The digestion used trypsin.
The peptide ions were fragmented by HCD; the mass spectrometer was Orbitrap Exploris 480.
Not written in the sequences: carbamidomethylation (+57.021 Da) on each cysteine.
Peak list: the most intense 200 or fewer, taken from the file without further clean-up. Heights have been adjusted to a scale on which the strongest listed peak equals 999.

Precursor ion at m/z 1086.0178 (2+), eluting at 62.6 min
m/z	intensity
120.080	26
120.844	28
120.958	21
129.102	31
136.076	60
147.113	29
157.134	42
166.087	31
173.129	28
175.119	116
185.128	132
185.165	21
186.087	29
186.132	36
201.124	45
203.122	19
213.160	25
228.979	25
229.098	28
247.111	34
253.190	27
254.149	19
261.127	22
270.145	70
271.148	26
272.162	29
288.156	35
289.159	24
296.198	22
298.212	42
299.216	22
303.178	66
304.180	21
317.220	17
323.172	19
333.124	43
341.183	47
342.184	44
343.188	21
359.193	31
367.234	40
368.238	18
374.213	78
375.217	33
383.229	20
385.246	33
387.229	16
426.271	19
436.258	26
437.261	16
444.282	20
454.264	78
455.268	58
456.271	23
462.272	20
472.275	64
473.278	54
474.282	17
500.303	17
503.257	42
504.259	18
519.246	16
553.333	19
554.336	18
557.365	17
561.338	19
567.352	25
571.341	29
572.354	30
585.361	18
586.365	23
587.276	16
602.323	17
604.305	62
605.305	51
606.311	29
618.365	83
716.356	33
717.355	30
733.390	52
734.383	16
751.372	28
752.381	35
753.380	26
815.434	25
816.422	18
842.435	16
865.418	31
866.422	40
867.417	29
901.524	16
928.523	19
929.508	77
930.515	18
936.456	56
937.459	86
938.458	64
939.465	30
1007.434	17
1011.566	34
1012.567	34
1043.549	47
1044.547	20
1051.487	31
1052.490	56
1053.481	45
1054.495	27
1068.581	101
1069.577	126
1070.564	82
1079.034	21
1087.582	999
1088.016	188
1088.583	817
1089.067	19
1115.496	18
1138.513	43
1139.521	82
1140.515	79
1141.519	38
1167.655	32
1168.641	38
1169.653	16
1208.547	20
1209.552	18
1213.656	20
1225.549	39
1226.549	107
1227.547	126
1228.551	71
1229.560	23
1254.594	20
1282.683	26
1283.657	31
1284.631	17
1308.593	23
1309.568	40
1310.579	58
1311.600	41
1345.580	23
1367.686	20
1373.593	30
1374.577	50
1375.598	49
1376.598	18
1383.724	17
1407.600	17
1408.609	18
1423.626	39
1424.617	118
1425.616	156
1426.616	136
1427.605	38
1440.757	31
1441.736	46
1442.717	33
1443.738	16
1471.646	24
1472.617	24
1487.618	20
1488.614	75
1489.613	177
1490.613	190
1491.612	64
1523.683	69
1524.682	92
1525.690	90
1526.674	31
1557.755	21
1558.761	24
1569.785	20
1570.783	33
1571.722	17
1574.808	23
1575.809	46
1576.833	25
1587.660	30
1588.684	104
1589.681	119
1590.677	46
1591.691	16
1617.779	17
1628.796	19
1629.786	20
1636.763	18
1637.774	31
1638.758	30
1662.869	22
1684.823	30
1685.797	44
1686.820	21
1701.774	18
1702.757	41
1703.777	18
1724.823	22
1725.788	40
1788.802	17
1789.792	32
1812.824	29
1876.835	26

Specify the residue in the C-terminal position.
The residue is arginine (R).

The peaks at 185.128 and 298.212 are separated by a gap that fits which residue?
The match is leucine or isoleucine (L/I): gap 113.084, residue mass 113.084.

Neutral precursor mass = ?
In daltons, 2170.021, from (m/z − 1.00728) × 2.

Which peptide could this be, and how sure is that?
IALSSLVDM(ox)SSDANFTEAGAR, 99%

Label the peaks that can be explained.
175.119 y1, 303.178 y3, 374.213 y4, 503.257 y5, 604.305 y6, 751.372 y7, 865.418 y8, 936.456 y9, 1051.487 y10, 1138.513 y11, 1225.549 y12, 1487.618 y14, 185.128 b2, 298.212 b3, 385.246 b4, 472.275 b5, 585.361 b6, 587.276 y6-NH3, 367.234 b4-H2O, 454.264 b5-H2O, 567.352 b6-H2O, 157.134 a2, 444.282 a5, 557.365 a6, 120.080 imm F, 186.132 b2 iso1, 304.180 y3 iso1, 368.238 b4-H2O iso1, 375.217 y4 iso1, 504.259 y5 iso1

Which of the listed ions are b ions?
b2, b3, b4, b5 and b6.

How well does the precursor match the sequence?
Against the calculated m/z of 1086.0179, the error is -0.1 ppm.

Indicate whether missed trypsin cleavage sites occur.
No.